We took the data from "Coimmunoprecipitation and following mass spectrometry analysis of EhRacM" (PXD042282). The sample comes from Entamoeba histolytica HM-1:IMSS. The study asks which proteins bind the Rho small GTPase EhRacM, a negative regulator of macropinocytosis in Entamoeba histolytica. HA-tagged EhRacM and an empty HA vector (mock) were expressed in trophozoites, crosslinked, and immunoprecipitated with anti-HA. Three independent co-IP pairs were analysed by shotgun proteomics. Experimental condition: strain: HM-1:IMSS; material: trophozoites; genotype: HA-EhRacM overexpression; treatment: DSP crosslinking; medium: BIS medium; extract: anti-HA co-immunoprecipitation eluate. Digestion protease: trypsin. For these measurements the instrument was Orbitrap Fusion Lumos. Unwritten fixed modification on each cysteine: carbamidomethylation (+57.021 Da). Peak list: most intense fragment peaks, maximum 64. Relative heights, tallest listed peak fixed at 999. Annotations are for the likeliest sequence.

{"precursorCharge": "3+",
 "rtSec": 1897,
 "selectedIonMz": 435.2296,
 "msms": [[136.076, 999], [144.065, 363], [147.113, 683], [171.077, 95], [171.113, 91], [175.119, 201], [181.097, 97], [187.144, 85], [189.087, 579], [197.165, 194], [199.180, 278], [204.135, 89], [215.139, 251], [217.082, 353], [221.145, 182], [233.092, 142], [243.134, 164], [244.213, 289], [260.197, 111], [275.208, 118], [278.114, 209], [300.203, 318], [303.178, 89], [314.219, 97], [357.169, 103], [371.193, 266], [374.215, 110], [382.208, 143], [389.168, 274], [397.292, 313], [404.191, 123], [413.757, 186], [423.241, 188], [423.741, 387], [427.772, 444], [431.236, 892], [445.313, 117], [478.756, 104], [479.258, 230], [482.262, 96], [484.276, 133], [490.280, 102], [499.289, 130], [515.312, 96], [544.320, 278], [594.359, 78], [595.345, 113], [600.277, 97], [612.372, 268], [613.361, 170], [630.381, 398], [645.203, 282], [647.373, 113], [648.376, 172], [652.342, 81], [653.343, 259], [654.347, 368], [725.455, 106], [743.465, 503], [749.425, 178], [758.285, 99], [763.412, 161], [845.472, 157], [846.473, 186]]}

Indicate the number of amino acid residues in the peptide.
The peptide has 12 residues.

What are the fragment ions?
147.113 y1+, 275.208 y2+, 445.313 y4+, 647.373 y6+, 845.472 y8+, 423.241 y8++, 217.082 b2+, 478.756 y9-H2O++, 189.087 a2+, 652.342 p++

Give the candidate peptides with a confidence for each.
DTIEPTSDGIKK
How sure: 99%

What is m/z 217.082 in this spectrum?
Identity of m/z 217.082: b2+ - the first 2 residues (DT), charge 1+.

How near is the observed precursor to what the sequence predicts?
The mass error is +0.2 ppm, as the calculated m/z is 435.2295.